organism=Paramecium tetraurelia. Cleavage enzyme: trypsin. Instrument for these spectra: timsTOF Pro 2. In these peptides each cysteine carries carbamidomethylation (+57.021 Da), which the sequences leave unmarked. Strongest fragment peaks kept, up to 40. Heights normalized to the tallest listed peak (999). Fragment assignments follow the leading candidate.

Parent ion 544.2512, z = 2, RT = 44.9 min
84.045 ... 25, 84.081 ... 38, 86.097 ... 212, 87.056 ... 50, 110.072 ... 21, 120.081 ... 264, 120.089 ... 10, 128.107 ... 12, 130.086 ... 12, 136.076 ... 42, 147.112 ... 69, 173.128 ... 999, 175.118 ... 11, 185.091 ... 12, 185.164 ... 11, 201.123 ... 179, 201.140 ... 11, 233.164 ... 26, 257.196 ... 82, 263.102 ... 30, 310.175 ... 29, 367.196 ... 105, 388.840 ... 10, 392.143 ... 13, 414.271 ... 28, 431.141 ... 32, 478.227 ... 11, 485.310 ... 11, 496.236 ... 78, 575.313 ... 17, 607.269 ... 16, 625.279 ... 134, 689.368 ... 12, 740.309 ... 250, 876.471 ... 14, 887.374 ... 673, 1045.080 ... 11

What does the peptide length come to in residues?
Residues: 9.

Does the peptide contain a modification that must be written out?
No, none.

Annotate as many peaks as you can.
147.112 y1+ +K
310.175 y2+ +Y
367.196 y3+ +G
496.236 y4+ +E
625.279 y5+ +E
740.309 y6+ +D
887.374 y7+ +F
201.123 b2+ +SL
130.086 y1-NH3+
478.227 y4-H2O+
607.269 y5-H2O+
173.128 a2+
263.102 FD internal
392.143 FDE internal
431.141 DEEG internal
84.045 imm E-H2O
84.081 imm K-NH3
86.097 imm L/I
120.081 imm F
136.076 imm Y

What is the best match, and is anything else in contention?
SLFDEEGYK (prob. 0.99)

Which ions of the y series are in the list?
y1, y2, y3, y4, y5, y6 and y7.

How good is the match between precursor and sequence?
Computed m/z 544.2508, giving +0.8 ppm error.

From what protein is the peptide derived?
Phosphoglycerate kinase (IBLD0012, Q3SE98), residues 255 to 263; the same sequence is also encoded elsewhere (other genes: 3).

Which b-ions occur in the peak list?
b2.